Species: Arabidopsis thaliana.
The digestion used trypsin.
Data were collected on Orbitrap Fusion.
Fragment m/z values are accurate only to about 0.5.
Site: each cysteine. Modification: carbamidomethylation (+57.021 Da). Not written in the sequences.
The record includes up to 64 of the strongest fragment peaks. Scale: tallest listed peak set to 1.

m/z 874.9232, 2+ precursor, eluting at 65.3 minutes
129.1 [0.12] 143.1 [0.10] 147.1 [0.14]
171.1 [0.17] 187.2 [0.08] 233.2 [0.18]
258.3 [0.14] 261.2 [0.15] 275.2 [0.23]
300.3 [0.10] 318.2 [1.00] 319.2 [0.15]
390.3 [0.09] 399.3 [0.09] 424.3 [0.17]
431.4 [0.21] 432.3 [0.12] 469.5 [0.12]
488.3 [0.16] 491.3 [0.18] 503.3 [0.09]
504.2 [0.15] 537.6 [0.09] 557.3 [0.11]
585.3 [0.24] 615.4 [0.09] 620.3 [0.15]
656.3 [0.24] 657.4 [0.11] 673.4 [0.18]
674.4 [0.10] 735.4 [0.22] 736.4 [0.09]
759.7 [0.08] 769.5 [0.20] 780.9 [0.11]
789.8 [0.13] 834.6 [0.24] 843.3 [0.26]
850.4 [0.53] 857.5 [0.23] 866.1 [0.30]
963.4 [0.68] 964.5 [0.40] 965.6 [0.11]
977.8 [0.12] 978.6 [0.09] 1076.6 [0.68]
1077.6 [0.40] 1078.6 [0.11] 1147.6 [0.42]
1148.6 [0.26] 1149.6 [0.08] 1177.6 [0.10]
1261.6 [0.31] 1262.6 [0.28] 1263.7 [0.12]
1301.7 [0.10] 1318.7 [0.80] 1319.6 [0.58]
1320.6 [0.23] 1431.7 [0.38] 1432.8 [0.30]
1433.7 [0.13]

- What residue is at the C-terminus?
  Residue: lysine (K).

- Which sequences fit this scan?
  GLM[Oxidation]IGNALLDDETDQK [0.99]

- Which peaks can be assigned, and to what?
  - y1 +K, 147.1
- y2 +Q, 275.2
- y3 +D, 390.3
- y4 +T, 491.3
- y5 +E, 620.3
- y6 +D, 735.4
- y7 +D, 850.4
- y8 +L, 963.4
- y9 +L, 1076.6
- y10 +A, 1147.6
- y11 +N, 1261.6
- y12 +G, 1318.7
- y13 +I, 1431.7
- b2 +GL, 171.1
- b3 +M[Oxidation], 318.2
- b4 +I, 431.4
- b5 +G, 488.3
- b7 +NA, 673.4
- y1-H2O, 129.1
- y2-NH3, 258.3
- b3-H2O, 300.3
- b6-NH3, 585.3
- b7-NH3, 656.3
- b8-NH3, 769.5
- a2, 143.1
- p-H2O++, 866.1
- b7-NH3 isotope, 657.4
- y6 isotope, 736.4
- y8 isotope, 964.5
- y9 isotope, 1077.6
- y10 isotope, 1148.6
- y11 isotope, 1262.6
- y12 isotope, 1319.6
- y13 isotope, 1432.8

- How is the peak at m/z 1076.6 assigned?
  What appears at m/z 1076.6 is y9, namely the last 9 residues (LLDDETDQK), charge 1+.

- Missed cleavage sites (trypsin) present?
  The peptide contains none.

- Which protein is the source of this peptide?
  Serine carboxypeptidase-like 34 (SCPL34, Q0WPR4), residues 230 to 245; number of other genes with the same peptide: 3.